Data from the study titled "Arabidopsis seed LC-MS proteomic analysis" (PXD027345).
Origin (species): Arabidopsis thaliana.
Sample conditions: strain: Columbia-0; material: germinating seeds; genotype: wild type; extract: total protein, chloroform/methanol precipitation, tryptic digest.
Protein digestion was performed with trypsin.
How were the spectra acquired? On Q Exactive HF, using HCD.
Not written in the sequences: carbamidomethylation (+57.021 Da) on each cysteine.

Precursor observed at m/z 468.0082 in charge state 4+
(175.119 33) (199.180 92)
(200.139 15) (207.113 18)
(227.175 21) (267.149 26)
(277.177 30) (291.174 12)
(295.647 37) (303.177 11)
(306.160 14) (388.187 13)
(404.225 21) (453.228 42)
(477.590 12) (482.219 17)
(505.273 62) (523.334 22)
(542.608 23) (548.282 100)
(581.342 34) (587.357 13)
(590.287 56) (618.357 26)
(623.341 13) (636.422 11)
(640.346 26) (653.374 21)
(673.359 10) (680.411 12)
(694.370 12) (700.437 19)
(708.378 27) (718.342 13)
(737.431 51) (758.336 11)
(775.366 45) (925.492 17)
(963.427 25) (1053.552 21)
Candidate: LLPDRVLVGMGQHFMR
P(correct): 0.99
Molecular formula: C83H137N25O20S2
Monoisotopic mass: 1867.9913 Da
Precursor mass error: +6.6 ppm
Bond coverage: 9 of 15
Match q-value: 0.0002
Precursor neutral mass: 1868.004 Da
Labelled peaks: 175.12 is y1; 306.16 is y2; 453.23 is y3; 590.29 is y4; 295.65 is y4(2+); 718.34 is y5; 775.37 is y6; 388.19 is y6(2+); 963.43 is y8; 482.22 is y8(2+); 477.59 is y12(3+); 548.28 is y14(3+); 227.18 is b2; 758.34 is y6-NH3; 199.18 is a2; 581.34 is internal-PDRVL; 680.41 is internal-PDRVLV